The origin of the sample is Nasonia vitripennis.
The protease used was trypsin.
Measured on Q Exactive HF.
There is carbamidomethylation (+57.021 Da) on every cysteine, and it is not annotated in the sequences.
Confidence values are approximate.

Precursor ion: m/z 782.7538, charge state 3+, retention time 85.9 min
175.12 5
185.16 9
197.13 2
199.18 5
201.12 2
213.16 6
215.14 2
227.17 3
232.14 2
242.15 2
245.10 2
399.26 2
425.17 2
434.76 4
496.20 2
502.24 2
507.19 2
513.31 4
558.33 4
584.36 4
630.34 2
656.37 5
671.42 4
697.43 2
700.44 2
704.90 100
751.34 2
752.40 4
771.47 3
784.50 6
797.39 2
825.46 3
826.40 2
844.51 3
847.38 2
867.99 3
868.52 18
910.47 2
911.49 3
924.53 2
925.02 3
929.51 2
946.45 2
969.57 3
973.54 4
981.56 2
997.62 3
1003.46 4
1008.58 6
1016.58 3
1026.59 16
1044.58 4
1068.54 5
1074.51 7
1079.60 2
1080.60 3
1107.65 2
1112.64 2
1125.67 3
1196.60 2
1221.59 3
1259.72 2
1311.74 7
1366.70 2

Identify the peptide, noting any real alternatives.
AGLGM(ox)LAGCVGAFVGTPAEVALIR
Certainty: good, 90%

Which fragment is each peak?
y1 (175.12); b3 (242.15); y8++ (434.76); b7 (630.34); y6 (700.44); y7 (771.47); b9 (847.38); y8 (868.52); b10 (946.45); y9 (969.57); b11 (1003.46); y10-H2O (1008.58); y10 (1026.59); b12 (1074.51); y11-H2O (1107.65); y11 (1125.67); b13 (1221.59)

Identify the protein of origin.
Mitochondrial 2-oxoglutarate/malate carrier protein (100121662, A0A7M7G793), residues 102 to 125.

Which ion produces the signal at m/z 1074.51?
The identity of the m/z 1074.51 peak is b12: the first 12 residues (AGLGMLAGCVGA), charge 1+.

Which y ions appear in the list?
y1, y6, y7, y8, y9, y10 and y11.